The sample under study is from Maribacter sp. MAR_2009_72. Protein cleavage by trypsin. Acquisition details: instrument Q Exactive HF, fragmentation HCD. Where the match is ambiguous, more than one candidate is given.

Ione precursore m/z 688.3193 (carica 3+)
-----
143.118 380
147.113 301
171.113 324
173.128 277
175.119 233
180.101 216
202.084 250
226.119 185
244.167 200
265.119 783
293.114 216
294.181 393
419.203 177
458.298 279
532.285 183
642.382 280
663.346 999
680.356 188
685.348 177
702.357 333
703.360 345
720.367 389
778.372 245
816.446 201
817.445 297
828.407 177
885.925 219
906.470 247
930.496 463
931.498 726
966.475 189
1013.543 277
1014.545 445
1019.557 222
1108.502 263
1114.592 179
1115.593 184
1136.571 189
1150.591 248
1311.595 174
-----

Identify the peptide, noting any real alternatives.
  YEDN[+0.9840]GVAYMIKDPEVYR - probable, 90%

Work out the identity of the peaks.
175.119: y1
265.119: a2
293.114: b2
663.346: y5
778.372: y6
828.407: y14(2+)
885.925: y15(2+)
906.470: y7
1019.557: y8
1150.591: y9

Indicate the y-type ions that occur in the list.
y1, y5, y6, y7, y8, y9, y14 and y15.

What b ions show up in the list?
b2.